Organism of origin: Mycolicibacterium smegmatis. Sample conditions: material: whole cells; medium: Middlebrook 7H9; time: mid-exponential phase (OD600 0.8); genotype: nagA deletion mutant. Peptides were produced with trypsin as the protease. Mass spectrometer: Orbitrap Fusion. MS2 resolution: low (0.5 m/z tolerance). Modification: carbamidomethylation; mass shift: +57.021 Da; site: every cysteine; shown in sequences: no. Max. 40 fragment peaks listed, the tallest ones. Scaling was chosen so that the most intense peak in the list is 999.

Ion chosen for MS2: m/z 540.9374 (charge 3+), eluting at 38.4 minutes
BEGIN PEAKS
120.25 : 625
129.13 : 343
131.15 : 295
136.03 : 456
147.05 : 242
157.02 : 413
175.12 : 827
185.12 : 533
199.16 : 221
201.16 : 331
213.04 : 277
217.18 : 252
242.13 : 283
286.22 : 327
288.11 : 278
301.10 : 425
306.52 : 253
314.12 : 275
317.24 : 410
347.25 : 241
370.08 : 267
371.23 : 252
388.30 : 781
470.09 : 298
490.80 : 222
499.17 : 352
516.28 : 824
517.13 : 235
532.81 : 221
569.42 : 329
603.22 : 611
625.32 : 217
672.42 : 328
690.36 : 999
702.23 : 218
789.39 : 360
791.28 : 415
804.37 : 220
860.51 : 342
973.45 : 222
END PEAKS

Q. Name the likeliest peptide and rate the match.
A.
  LATPDQGFTSSQAAAR [99%]

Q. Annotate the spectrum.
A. 120.25 (Imm-F), 157.02 (y1-H2O or a2), 175.12 (y1), 185.12 (b2), 286.22 (b3), 317.24 (y3), 388.30 (y4), 470.09 (y9²⁺), 516.28 (y5), 517.13 (y5 iso1), 603.22 (y6), 690.36 (y7), 791.28 (y8)